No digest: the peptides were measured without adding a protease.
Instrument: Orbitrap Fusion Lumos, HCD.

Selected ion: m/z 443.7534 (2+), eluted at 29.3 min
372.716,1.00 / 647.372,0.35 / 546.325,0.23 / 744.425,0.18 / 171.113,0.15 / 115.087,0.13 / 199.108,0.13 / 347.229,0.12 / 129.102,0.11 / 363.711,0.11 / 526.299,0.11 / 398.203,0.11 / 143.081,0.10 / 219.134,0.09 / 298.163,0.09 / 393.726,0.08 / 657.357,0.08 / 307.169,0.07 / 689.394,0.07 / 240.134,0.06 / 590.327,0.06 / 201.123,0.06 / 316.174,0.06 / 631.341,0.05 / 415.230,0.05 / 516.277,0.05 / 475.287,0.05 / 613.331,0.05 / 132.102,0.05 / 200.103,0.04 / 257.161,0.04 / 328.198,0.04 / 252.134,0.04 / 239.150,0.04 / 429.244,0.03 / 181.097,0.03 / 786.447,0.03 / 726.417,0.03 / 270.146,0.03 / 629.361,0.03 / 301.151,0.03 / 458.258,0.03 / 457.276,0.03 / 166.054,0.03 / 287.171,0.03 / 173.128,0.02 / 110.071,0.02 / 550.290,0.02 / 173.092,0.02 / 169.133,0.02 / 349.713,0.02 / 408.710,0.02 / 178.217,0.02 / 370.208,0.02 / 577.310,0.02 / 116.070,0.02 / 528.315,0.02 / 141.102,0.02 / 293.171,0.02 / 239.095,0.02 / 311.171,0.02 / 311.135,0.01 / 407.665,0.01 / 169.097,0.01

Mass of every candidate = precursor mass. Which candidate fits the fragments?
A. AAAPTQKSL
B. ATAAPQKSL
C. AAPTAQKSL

C. Matched b and y ions per candidate: 8 for A, 5 for B and 10 for C.

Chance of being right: 0.99
Annotation: 115.09: a2; 132.10: y1; 141.10: AP-28 internal; 143.08: b2; 169.10: AP internal; 171.11: PT-28 internal; 173.09: TA internal; 181.10: PT-18 internal; 199.11: PT internal; 200.10: AQ internal; 201.12: y2-18; 219.13: y2; 240.13: b3; 252.13: APT-18 internal; 257.16: QK internal; 270.15: APT internal; 301.15: TAQ internal; 328.20: AQK internal; 347.23: y3; 363.71: y7-18(2+); 372.72: y7(2+); 398.20: PTAQ internal; 415.23: AQKS internal; 429.24: TAQK internal; 457.28: y4-18; 458.26: y4-17; 475.29: y4; 526.30: PTAQK internal; 528.32: y5-18; 546.33: y5; 613.33: PTAQKS internal; 629.36: y6-18; 647.37: y6; 726.42: y7-18; 744.43: y7